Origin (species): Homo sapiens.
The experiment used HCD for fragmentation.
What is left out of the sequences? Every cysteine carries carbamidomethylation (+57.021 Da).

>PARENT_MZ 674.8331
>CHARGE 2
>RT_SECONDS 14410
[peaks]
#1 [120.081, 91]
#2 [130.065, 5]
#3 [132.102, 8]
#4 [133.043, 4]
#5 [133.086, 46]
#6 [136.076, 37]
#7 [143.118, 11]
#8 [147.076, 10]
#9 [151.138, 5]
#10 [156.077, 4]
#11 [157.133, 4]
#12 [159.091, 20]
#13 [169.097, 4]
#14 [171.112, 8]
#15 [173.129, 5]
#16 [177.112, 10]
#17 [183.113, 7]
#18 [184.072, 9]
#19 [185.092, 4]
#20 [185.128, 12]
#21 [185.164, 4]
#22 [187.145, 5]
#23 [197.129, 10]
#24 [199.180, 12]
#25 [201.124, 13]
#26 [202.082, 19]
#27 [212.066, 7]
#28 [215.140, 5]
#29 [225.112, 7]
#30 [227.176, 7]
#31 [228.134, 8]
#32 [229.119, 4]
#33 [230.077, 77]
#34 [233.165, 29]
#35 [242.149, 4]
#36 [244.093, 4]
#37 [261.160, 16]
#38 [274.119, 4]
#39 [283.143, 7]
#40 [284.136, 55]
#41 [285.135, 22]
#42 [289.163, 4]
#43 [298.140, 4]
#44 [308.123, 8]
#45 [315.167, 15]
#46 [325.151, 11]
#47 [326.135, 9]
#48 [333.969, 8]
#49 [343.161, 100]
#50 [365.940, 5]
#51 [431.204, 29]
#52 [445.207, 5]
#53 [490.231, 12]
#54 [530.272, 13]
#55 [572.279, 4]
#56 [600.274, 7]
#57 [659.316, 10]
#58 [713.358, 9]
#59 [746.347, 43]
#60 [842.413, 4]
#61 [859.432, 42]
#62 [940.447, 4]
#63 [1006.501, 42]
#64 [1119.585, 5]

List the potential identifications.
#1 NDLFLSEVFHQ (confidence 0.99)

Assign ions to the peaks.
ion	m/z
imm F	120.081
y1	147.076
int LS-CO	173.129
int LS-H2O	183.113
int LS	201.124
a2	202.082
b2-H2O	212.066
int DL	229.119
b2	230.077
int LF-CO	233.165
int LF	261.160
y2	284.136
int FH	285.135
a3	315.167
b3-H2O	325.151
b3-NH3	326.135
b3	343.161
y3	431.204
b4	490.231
y4	530.272
y5	659.316
y6	746.347
y7-NH3	842.413
y7	859.432
y8	1006.501
y9	1119.585

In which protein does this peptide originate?
Plasminogen activator inhibitor 2 (SERPINB2, P05120), residues 347 to 357.